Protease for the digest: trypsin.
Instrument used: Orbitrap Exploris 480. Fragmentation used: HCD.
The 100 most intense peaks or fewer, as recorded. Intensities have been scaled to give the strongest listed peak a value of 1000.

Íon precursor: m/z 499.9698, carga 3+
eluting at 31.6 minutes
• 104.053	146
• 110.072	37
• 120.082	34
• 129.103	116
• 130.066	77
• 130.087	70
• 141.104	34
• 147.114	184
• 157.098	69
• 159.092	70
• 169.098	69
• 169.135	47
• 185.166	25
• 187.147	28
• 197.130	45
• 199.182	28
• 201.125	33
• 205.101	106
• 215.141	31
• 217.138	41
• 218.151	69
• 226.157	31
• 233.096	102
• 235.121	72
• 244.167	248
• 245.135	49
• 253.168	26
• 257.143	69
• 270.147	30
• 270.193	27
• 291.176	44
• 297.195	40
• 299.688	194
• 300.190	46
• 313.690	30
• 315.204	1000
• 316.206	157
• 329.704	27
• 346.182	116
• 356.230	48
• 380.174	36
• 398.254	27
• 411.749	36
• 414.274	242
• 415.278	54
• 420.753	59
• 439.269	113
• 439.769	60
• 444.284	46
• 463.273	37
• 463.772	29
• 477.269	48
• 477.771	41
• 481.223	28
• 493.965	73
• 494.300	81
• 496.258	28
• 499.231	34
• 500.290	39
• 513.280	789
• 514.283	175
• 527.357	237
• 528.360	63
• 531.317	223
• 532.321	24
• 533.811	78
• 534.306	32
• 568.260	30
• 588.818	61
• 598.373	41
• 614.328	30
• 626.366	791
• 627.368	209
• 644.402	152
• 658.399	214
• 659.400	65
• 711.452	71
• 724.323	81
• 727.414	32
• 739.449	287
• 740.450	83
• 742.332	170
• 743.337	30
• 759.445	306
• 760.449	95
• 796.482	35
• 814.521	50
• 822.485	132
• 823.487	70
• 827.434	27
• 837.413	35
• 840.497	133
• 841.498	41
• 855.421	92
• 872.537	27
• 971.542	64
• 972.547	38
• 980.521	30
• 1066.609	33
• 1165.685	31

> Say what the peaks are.
imm M	104.053
y1-H2O	129.103
y1-NH3	130.087
internal PA-CO	141.104
y1	147.114
internal PA	169.098
internal VP-CO	169.135
internal LT-CO	187.147
internal VP	197.130
y2-NH3	201.125
internal TM-CO	205.101
internal LT	215.141
internal ML-CO	217.138
y2	218.151
internal TM	233.096
internal ML	245.135
b2-NH3	253.168
b4^2+	257.143
b2	270.193
y3-H2O	297.195
b5^2+	313.690
y3	315.204
y3 isotope	316.206
y6^2+	329.704
internal LTM	346.182
b3	398.254
b7-H2O^2+	411.749
y4	414.274
y4 isotope	415.278
b7^2+	420.753
b8-H2O^2+	477.269
b8-H2O^2+ isotope	477.771
prec-H2O^3+	493.965
prec-H2O^3+ isotope	494.300
b4-NH3	496.258
b4	513.280
b4 isotope	514.283
y5	527.357
y5 isotope	528.360
b9-H2O^2+	533.811
b9-NH3^2+	534.306
a5	598.373
b5	626.366
b5 isotope	627.368
y6	658.399
y6 isotope	659.400
a6	711.452
b6	739.449
b6 isotope	740.450
y7	759.445
y7 isotope	760.449
b7-H2O	822.485
b7-H2O isotope	823.487
b7	840.497
b7 isotope	841.498
y8	872.537
b8	971.542
b8 isotope	972.547
b9-H2O	1066.609
b10-H2O	1165.685

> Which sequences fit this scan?
LRQDILTMLVPAK (0.99)
Looks chimeric with: HPYTWGLLSSLPK, 3+, precursor 500.28. Ions: b2 235.121, y2 244.167, y4 444.284, b4 499.231, y5 531.317, y6 644.402, b6 742.332, b7 855.421